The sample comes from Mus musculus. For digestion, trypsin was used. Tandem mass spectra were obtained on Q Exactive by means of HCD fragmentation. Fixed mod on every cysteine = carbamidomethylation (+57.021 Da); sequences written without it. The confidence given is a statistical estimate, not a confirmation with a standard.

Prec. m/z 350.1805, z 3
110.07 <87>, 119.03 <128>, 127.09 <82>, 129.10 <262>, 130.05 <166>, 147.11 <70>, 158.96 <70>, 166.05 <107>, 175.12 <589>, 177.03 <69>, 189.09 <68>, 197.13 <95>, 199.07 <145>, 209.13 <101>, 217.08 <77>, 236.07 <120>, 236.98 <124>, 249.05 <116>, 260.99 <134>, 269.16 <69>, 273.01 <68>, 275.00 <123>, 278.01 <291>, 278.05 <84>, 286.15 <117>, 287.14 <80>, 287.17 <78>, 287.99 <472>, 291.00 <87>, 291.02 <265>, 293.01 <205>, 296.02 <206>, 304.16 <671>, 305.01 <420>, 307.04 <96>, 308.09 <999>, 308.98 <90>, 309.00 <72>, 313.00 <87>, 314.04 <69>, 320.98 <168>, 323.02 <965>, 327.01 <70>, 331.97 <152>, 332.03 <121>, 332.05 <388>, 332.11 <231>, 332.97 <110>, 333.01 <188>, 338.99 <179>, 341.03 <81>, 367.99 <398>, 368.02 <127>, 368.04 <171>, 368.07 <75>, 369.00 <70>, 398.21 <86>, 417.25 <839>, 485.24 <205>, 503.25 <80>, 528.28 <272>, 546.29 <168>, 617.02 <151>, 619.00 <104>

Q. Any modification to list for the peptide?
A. No, none.

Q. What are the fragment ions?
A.
175.12 → y1
304.16 → y2
417.25 → y3
209.13 → y3^2
546.29 → y4
287.17 → b3
503.25 → b5
286.15 → y2-18
287.14 → y2-17
528.28 → y4-18
269.16 → b3-18
398.21 → b4-18
485.24 → b5-18

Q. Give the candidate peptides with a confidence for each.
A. KASESELER 99%

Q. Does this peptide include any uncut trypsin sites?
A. 1 in total, after K1.